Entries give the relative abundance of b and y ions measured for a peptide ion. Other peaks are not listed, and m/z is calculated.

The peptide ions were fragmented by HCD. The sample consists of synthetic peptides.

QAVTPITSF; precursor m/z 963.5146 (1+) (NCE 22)
299.171	5	b3
354.166	3	y3
400.219	12	b4
564.303	100	y5
610.356	20	b6
665.350	28	y6
711.404	14	b7
764.419	8	y7
798.436	15	b8

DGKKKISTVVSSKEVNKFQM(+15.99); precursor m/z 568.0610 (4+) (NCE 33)
166.053	100	y1
173.056	2	b2
279.174	4	b5++
294.112	13	y2
301.151	2	b3
335.716	17	b6++
379.232	15	b7++
391.697	2	y6++
429.246	4	b4
429.756	15	b8++
438.224	2	y11+++
441.180	11	y3
479.290	53	b9++
496.619	11	b14+++
528.824	30	b10++
529.642	6	b15+++
557.341	9	b5
567.656	4	b16+++
569.275	13	y4
572.340	11	b11++
607.298	51	y10++
610.355	2	b17+++
615.856	13	b12++
656.832	81	y11++
657.031	6	y17+++
659.377	4	b18+++
670.425	11	b6
679.904	9	b13++
683.318	36	y5
702.064	9	b19+++
706.366	30	y12++
756.890	15	y13++
782.387	32	y6
800.406	19	y14++
858.504	4	b8
911.429	17	y7
957.573	6	b9

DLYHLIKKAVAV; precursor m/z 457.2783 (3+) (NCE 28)
118.086	15	y1
189.123	9	y2
229.118	11	b2
421.297	2	y8++
487.324	2	y5
489.827	17	y9++
506.303	1	b8++
529.241	4	b4
541.821	4	b9++
571.358	100	y10++
591.356	8	b10++
615.419	4	y6
626.874	23	b11++
627.900	6	y11++
642.325	4	b5
728.503	3	y7
755.409	2	b6
841.587	6	y8